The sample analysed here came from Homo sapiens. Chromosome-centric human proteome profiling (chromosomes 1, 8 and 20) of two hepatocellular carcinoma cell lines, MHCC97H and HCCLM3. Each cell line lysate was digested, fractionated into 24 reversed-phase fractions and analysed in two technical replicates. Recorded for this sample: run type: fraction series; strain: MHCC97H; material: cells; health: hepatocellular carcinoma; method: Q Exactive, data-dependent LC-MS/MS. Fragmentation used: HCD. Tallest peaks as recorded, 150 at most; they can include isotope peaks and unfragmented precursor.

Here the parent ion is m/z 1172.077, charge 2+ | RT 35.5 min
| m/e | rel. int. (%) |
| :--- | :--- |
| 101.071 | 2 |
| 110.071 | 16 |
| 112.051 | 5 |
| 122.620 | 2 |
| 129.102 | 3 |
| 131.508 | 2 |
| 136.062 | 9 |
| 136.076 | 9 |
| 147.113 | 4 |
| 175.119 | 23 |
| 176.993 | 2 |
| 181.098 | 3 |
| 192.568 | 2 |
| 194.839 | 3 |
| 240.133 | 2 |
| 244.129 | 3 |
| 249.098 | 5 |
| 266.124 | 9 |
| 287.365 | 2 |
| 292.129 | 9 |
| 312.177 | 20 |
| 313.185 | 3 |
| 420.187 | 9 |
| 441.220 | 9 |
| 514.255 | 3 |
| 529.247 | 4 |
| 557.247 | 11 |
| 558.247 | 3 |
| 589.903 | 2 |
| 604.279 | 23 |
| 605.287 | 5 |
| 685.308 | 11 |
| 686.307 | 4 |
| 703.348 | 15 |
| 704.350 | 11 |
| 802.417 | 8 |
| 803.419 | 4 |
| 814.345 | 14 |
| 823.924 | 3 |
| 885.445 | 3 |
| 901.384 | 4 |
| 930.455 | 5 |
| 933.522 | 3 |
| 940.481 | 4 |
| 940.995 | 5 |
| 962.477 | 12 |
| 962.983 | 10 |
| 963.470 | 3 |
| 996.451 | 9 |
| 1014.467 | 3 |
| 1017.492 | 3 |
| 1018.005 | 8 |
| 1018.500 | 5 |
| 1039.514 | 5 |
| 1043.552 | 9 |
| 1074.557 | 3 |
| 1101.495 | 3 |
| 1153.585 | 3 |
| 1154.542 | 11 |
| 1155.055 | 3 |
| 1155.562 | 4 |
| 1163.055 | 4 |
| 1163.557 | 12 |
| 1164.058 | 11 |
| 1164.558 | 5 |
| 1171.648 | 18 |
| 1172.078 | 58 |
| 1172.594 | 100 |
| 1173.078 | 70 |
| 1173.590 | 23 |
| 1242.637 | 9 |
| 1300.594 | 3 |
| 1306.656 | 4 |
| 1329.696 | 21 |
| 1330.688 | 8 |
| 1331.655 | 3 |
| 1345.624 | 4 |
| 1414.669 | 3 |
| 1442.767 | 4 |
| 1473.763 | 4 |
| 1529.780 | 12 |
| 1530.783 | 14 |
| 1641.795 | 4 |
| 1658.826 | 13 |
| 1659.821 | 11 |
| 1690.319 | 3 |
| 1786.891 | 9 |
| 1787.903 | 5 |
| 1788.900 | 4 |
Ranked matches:
  YQQHQESLSAQLQVVYEHR (99%)
PTMs: none | Formula: C102H155N31O33 | Matched intensity: 61% | Cleavages seen: 15 of 18 | From protein: Golgi integral membrane protein 4 (GOLIM4, O00461) | Residues: 50-68 | Residues whose order the peaks leave open: Y1-Q2, A10-Q11, L12-Q13
Peak identities: 101.071: imm(Q); 110.071: imm(H); 136.076: imm(Y); 175.119: y1; 266.124: int. QH; 292.129: b2; 312.177: y2; 313.185: int. AQL; 420.187: b3; 441.220: y3; 529.247: a4; 557.247: b4; 558.247: b4 iso1; 604.279: y4; 605.287: y4 iso1; 685.308: b5; 686.307: b5 iso1; 703.348: y5; 704.350: y5 iso1; 802.417: y6; 803.419: y6 iso1; 814.345: b6; 885.445: y15-NH3^2; 901.384: b7; 962.477: y16^2; 962.983: y16^2 iso1; 996.451: b8-H2O; 1014.467: b8; 1017.492: y17-H2O^2; 1018.005: y17-NH3^2; 1018.500: y17-NH3^2 iso1; 1043.552: y8; 1101.495: b9; 1153.585: y9-H2O; 1154.542: b10-H2O; 1163.055: precursor-H2O^2; 1163.557: precursor-NH3^2; 1164.058: precursor-NH3^2 iso1; 1164.558: precursor-NH3^2 iso2; 1172.078: precursor^2; 1242.637: y10; 1300.594: b11; 1329.696: y11; 1330.688: y11 iso1; 1442.767: y12; 1529.780: y13; 1530.783: y13 iso1; 1641.795: y14-NH3; 1658.826: y14; 1659.821: y14 iso1; 1786.891: y15; 1787.903: y15 iso1; 1788.900: y15 iso2